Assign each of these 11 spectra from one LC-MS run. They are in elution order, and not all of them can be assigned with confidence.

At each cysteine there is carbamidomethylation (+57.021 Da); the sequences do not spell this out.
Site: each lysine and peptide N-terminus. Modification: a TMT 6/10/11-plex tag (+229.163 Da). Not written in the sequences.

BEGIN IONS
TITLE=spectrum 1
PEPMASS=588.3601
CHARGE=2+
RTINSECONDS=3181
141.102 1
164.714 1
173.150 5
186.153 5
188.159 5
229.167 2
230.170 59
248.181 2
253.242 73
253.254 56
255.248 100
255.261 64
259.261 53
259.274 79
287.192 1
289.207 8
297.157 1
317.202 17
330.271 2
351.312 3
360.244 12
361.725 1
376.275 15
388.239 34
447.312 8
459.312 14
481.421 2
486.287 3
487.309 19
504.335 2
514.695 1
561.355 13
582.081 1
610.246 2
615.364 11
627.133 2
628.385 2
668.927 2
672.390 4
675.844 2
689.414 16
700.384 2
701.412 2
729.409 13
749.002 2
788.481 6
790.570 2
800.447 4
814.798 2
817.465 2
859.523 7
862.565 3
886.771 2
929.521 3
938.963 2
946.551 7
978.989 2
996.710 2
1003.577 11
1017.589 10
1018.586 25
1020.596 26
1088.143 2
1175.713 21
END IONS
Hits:
  SAVQNAK [90%]
Error: -1.6 ppm; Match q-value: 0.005
Peak identities: 230.17 = cleaved tag, 388.24 = b2, 1175.71 = parent, 487.31 = b3, 317.20 = b1, 689.41 = y4, 376.28 = y1, 459.31 = a3, 729.41 = b5, 561.36 = y3, 360.24 = a2, 615.36 = b4, 289.21 = a1, 447.31 = y2, 859.52 = y6, 788.48 = y5, 672.39 = y4-NH3, 800.45 = b6, 701.41 = a5

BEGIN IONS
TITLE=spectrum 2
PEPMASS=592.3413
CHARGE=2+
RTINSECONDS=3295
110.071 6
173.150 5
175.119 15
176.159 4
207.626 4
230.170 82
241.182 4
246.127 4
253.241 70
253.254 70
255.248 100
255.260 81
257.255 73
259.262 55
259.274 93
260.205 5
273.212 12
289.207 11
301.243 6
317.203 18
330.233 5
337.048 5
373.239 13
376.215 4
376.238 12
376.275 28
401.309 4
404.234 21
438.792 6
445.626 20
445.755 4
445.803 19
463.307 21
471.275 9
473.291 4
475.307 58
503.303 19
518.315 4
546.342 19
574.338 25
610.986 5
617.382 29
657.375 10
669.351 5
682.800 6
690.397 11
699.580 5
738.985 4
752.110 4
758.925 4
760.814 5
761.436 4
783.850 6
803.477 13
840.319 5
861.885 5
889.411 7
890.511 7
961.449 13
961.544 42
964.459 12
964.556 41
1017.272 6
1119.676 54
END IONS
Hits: no peptide assigned

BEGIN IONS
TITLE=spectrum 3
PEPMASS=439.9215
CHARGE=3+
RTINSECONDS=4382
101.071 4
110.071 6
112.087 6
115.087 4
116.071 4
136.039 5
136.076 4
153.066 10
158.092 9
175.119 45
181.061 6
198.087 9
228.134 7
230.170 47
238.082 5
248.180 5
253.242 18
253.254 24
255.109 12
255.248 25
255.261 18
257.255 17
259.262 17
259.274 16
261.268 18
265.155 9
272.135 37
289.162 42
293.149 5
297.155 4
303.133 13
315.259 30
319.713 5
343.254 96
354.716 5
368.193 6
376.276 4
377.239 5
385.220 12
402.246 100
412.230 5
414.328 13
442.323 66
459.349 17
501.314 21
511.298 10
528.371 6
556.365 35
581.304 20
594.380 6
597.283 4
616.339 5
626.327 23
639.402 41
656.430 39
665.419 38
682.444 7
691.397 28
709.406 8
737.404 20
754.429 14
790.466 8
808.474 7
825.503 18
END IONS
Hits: none found

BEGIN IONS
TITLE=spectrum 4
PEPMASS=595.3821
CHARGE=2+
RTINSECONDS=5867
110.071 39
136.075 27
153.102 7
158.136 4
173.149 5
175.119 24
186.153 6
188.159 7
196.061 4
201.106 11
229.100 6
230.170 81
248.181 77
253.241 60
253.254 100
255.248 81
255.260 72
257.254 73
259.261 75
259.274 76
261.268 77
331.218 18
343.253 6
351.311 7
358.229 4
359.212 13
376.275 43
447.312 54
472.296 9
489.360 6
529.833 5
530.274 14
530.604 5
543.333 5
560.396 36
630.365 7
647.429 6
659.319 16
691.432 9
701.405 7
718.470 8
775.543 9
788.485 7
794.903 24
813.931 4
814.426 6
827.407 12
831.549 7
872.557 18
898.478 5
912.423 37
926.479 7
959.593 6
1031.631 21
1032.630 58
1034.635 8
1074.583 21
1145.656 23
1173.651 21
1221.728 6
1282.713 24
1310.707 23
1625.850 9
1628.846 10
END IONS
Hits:
  EIASIAK [45%]
  EIASLAK [45%]
These differ only by I and L, which have the same mass.
Peak identities under the best match: 230.17 = cleaved tag, 447.31 = y2, 376.28 = y1, 560.40 = y3, 331.22 = a1, 359.21 = b1, 472.30 = b2, 718.47 = y5, 831.55 = y6, 630.37 = b4, 647.43 = y4, 543.33 = b3

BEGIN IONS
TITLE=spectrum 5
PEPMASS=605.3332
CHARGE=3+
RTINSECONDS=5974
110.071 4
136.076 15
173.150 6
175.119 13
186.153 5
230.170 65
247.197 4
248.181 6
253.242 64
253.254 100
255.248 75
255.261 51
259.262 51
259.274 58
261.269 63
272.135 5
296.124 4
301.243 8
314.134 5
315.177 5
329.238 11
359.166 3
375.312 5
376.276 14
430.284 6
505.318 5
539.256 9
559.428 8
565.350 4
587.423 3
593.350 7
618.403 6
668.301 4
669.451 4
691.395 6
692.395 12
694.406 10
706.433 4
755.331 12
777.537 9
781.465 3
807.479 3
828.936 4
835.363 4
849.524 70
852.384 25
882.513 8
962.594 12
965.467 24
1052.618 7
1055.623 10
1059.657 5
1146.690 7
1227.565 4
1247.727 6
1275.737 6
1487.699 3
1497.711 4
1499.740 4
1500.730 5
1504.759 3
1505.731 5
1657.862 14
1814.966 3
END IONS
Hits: no peptide assigned

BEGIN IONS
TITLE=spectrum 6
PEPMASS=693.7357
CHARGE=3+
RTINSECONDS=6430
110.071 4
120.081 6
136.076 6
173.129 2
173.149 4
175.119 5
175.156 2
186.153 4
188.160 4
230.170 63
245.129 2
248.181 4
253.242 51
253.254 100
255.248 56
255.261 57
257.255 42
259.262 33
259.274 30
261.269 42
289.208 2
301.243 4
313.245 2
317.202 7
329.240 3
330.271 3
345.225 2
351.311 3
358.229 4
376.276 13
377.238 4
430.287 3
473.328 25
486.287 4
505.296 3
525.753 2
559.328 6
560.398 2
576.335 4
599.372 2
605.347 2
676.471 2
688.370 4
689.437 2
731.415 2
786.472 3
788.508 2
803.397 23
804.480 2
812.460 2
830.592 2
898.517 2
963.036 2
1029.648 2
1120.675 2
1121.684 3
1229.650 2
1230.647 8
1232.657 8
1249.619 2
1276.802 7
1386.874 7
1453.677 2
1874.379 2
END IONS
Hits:
  SLEEDPFTTKPK [90%]
Error: -0.7 ppm; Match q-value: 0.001
Peak identities: 230.17 = cleaved tag, 473.33 = y2, 803.40 = b5, 376.28 = y1, 1276.80 = y7, 317.20 = b1, 120.08 = imm. F, 559.33 = b3, 688.37 = b4, 430.29 = b2, 830.59 = y3, 289.21 = a1, 1249.62 = b9
Looks chimeric with: FQAPLQEAVR/2 at m/z 694.40, with 175.12 = y1, 345.23 = y3, 505.30 = b2, 576.34 = b3, 786.47 = b5, 812.46 = y7

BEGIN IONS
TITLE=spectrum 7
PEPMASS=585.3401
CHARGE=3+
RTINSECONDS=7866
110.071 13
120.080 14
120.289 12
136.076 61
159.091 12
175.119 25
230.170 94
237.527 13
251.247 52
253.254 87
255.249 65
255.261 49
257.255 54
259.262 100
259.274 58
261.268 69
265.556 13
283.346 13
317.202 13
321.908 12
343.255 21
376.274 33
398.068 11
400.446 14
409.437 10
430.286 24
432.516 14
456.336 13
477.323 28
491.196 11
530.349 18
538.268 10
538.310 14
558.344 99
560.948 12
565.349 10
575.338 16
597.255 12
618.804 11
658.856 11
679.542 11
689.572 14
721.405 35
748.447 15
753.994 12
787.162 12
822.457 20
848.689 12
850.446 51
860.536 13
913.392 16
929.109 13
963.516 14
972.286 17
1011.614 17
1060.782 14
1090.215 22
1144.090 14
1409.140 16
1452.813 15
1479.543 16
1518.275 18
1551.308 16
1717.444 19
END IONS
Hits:
  SLQYEINSLTK [95%]
Error: -2.4 ppm; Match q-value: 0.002
Peak identities: 558.34 = b3, 230.17 = cleaved tag, 136.08 = imm. Y, 850.45 = b5, 721.41 = b4, 376.27 = y1, 477.32 = y2, 430.29 = b2, 822.46 = a5, 530.35 = a3, 317.20 = b1

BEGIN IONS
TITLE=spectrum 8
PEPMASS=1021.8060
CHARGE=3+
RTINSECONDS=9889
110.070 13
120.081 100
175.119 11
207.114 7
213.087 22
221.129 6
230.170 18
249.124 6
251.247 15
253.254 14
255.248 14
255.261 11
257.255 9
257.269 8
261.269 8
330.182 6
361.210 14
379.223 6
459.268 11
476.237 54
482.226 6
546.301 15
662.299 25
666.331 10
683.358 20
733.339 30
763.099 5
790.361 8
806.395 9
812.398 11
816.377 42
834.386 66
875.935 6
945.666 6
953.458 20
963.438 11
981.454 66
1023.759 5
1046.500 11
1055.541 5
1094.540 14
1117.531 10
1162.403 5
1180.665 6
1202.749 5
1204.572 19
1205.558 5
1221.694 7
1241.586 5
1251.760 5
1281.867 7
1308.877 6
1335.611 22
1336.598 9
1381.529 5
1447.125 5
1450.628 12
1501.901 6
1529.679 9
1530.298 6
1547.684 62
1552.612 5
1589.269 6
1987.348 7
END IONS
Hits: none found

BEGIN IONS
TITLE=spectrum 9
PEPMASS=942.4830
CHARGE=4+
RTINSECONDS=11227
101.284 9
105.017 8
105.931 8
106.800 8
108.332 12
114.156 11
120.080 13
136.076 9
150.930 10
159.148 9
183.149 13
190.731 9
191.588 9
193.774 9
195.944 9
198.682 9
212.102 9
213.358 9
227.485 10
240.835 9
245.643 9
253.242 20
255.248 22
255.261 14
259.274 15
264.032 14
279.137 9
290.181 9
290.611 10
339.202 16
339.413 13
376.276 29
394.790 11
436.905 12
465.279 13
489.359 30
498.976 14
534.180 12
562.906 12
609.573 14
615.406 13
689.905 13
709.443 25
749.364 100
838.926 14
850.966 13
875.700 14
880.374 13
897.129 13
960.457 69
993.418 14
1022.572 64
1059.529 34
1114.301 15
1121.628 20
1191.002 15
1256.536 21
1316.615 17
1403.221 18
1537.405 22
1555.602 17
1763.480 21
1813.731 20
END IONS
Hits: none found
Seems to contain ions of: EFQDPNVCAFMVEPIQGEAGVVVPSEGYLK/4 at m/z 942.73, with 376.28 = y1, 489.36 = y2, 709.44 = y4, 749.36 = b4, 960.46 = b6, 1022.57 = y7, 1059.53 = b7

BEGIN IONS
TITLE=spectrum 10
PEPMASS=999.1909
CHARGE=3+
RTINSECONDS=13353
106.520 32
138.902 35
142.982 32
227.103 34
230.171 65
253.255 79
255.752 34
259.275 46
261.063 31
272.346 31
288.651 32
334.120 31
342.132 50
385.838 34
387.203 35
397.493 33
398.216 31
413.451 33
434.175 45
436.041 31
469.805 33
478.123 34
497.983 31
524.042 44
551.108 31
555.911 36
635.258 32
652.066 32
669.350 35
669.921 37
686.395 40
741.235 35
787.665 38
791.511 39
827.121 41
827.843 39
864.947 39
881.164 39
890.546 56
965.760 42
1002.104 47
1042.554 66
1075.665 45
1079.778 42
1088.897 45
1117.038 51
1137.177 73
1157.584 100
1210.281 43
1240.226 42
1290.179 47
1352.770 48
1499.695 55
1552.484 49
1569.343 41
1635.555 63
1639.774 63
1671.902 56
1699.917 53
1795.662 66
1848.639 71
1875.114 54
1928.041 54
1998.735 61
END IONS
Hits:
  ILDDQLDDPEDFEALFGSVVTAK [60%]
Peak identities: 1157.58 = b8, 1042.55 = b7, 230.17 = cleaved tag, 890.55 = y7, 686.40 = b4

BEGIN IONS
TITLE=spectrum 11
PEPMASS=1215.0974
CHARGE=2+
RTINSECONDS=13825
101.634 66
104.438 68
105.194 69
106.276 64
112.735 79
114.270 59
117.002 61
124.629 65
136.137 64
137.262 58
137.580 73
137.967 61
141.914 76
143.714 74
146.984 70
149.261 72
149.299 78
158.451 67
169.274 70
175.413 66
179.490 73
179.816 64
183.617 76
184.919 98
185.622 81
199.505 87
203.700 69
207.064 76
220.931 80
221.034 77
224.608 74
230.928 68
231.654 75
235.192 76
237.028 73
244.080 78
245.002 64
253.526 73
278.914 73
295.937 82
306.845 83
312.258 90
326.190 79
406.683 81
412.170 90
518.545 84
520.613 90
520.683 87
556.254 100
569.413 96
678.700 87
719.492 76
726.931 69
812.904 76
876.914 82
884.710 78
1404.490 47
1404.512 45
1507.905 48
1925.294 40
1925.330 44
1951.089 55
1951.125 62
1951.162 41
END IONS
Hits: unassigned

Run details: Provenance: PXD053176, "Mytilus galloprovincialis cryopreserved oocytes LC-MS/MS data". The sample was sourced from Mytilus galloprovincialis. Recorded for this sample: material: oocytes; multiplexed conditions: seawater control, DMSO 1.5 M, ethylene glycol 1.5 M, each cryoprotectant with flash freezing or monitored slow freezing; fraction: 5. Enzymatic digestion was performed using trypsin. Spectra were acquired on LTQ Orbitrap Elite.